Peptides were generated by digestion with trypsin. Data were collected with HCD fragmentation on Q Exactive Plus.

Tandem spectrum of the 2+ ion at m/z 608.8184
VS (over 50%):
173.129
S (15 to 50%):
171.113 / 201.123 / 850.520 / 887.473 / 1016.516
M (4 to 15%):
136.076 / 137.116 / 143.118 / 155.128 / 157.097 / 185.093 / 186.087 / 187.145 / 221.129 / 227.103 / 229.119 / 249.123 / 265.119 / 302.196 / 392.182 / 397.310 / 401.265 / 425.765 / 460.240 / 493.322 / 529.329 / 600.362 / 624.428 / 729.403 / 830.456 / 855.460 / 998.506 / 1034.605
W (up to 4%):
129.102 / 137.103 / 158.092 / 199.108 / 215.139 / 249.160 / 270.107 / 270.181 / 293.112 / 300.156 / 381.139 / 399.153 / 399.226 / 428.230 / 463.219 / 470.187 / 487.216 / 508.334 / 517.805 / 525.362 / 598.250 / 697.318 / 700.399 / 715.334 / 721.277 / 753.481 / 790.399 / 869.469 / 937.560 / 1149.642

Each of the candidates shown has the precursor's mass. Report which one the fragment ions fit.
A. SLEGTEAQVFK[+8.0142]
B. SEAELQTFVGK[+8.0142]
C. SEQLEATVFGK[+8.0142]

Answer: A

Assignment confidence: near certain, 99%
Ions assigned: 155.13 (y1); 302.20 (y2); 401.27 (y3); 529.33 (y4); 600.36 (y5); 729.40 (y6); 830.46 (y7); 887.47 (y8); 1016.52 (y9); 201.12 (b2); 137.12 (y1-H2O); 869.47 (y8-H2O); 998.51 (y9-H2O); 173.13 (a2); 300.16 (int(LEG))